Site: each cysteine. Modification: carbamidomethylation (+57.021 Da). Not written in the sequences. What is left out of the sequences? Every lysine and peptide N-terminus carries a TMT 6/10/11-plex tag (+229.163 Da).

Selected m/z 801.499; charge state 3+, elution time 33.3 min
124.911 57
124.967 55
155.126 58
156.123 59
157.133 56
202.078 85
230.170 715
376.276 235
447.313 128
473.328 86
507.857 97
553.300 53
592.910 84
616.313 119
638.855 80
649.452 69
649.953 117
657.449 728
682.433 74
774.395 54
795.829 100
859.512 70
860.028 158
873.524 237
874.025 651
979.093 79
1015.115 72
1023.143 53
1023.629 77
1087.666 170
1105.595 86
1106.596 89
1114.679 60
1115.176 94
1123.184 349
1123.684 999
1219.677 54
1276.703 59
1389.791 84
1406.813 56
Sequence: EKMEELGLKPLAK
How sure: 99%
Not ruled out: none
Modifications: only the fixed ones | Explained intensity: 40% | Precursor neutral mass: 2401.475 Da | Stretches of unproven order: E1-E5, G7-L8, P10-L11
Assignments: y4+ 657.449, cleaved tag 230.170, b9++ 873.524, y1+ 376.276, y2+ 447.313, parent-NH3+++ 795.829, y5++ 507.857, b5+ isotope 1106.596, b5+ 1105.595, y7++ 592.910, y8++ 649.452, b5++ 553.300

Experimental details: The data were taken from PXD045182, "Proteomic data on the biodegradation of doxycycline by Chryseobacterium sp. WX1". The specimen is from Chryseobacterium sp. P567. The proteins had been digested by trypsin. Fragmentation by HCD; spectra measured on Orbitrap Exploris 480.